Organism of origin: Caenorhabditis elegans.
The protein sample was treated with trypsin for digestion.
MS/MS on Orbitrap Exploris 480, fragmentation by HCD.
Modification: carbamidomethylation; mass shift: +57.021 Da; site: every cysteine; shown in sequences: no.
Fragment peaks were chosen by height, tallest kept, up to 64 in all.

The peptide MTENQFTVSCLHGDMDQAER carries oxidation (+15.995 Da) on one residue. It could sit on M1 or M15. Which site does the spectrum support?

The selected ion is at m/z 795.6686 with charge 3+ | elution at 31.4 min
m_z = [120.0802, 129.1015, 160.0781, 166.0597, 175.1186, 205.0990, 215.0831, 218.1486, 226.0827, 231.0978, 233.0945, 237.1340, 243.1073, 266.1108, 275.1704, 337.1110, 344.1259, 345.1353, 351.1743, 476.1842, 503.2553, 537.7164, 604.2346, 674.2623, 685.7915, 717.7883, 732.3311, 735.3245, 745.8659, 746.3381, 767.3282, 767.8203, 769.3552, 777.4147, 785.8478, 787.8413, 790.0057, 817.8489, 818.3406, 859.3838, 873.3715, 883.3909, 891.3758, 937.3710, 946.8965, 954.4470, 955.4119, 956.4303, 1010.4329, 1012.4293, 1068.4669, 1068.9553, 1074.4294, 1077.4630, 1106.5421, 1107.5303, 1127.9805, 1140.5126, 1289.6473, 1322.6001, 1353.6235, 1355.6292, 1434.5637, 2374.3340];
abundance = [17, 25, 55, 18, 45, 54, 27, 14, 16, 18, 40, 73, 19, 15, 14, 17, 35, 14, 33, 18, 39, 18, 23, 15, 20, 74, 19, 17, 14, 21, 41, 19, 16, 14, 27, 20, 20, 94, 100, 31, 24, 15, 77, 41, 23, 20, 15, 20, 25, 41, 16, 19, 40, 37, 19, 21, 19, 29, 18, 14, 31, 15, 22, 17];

Assigned site M15: MTENQFTVSCLHGDM[+15.9949]DQAER. The fragment evidence, y12^2+ at 717.7883, y14^2+ at 817.8489 and y15^2+ at 891.3758, agrees with M15 but not with M1.

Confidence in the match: 99%
Fragment ions:
120.0802  imm F
175.1186  y1
205.0990  a2
215.0831  b2-18
231.0978  int. TE
233.0945  b2
243.1073  int. NQ
344.1259  b3-18
476.1842  b4
503.2553  y4
537.7164  y9^2+
604.2346  b5
674.2623  y11^2+
685.7915  y12-64^2+
717.7883  y12^2+
735.3245  y13-64^2+
767.3282  y13^2+
785.8478  y14-64^2+
790.0057  precursor-17^3+
817.8489  y14^2+
859.3838  y15-64^2+
873.3715  y8-64
891.3758  y15^2+
937.3710  y8
946.8965  y16-17^2+
955.4119  y16^2+
1010.4329  y9-64
1012.4293  y17^2+
1074.4294  y9
1434.5637  y12